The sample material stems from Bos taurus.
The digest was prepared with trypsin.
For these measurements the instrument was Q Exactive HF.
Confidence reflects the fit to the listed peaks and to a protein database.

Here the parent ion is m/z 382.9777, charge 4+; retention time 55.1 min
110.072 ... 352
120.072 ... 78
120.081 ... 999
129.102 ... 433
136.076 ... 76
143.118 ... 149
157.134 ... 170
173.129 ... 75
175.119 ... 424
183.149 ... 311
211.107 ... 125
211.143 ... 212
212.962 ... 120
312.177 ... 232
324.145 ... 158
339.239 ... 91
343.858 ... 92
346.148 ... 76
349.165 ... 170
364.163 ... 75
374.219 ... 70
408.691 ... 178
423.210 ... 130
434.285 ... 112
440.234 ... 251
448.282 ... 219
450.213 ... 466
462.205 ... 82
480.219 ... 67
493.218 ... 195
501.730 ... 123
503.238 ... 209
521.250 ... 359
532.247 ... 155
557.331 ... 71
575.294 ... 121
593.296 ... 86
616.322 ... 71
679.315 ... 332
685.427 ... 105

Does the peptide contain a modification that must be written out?
Yes. To be listed: propionamide on C12.

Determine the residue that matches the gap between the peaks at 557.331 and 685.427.
The difference is 128.096, which corresponds to lysine (K), residue mass 128.095.

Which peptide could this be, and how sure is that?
{"KVDLTKPLIATC[Propionamide]R": "99%"}

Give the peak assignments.
y3 = 450.213, y1 = 175.119, y4 = 521.250, b8++ = 448.282, b2-NH3 = 211.143, y4-H2O = 503.238, y2 = 349.165, b6 = 685.427, int KPL = 339.239, y5-H2O = 616.322, b5 = 557.331, y6++ = 374.219

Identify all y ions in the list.
y1, y2, y3, y4 and y6.

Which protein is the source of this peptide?
Thiosulfate sulfurtransferase (TST, P00586), residues 237 to 249.

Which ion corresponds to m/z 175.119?
m/z 175.119 is identified as y1, representing the last residue (R), charge 1+.